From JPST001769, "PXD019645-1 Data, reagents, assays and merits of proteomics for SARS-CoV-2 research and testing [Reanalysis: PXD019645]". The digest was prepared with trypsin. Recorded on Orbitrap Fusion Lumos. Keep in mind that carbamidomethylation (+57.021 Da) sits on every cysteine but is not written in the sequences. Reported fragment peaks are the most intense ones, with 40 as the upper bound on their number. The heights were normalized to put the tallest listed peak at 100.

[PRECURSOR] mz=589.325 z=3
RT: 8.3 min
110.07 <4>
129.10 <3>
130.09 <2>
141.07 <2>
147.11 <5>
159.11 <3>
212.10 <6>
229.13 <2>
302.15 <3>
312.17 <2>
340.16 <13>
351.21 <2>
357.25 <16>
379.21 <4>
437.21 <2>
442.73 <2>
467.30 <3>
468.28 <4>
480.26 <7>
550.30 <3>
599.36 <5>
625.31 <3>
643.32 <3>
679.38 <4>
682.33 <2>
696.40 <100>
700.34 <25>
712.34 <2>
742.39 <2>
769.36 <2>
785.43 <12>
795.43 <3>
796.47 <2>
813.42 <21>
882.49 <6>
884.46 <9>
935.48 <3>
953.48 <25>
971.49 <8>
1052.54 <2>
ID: AAVHTYGIASVPNQPLK, probability 99%
Chemical formula: C80H128N22O23; Calculated monoisotopic mass: 1764.9523 Da; Cleavages seen: 11 of 16; Precursor neutral mass: 1764.953 Da; Order not fixed by the main ion series: A1-H4, N13-Q14, P15-L16
Labelled peaks:
110.07 <4> <imm(H)>
129.10 <3> <y1-18>
130.09 <2> <y1-17>
141.07 <2> <n/a>
147.11 <5> <y1>
159.11 <3> <n/a>
212.10 <6> <internal PN>
229.13 <2> <n/a>
302.15 <3> <n/a>
312.17 <2> <n/a>
340.16 <13> <internal PNQ>
351.21 <2> <a4>
357.25 <16> <y3>
379.21 <4> <b4>
437.21 <2> <internal PNQP>
442.73 <2> <b9^2+>
467.30 <3> <y4-18>
468.28 <4> <y4-17>
480.26 <7> <b5>
550.30 <3> <internal PNQPL>
599.36 <5> <y5>
625.31 <3> <b6-18>
643.32 <3> <b6>
679.38 <4> <y6-17>
682.33 <2> <b7-18>
696.40 <100> <y6>
700.34 <25> <b7>
712.34 <2> <n/a>
742.39 <2> <n/a>
769.36 <2> <n/a>
785.43 <12> <a8>
795.43 <3> <n/a>
796.47 <2> <n/a>
813.42 <21> <b8>
882.49 <6> <n/a>
884.46 <9> <b9>
935.48 <3> <n/a>
953.48 <25> <b10-18>
971.49 <8> <b10>
1052.54 <2> <b11-18>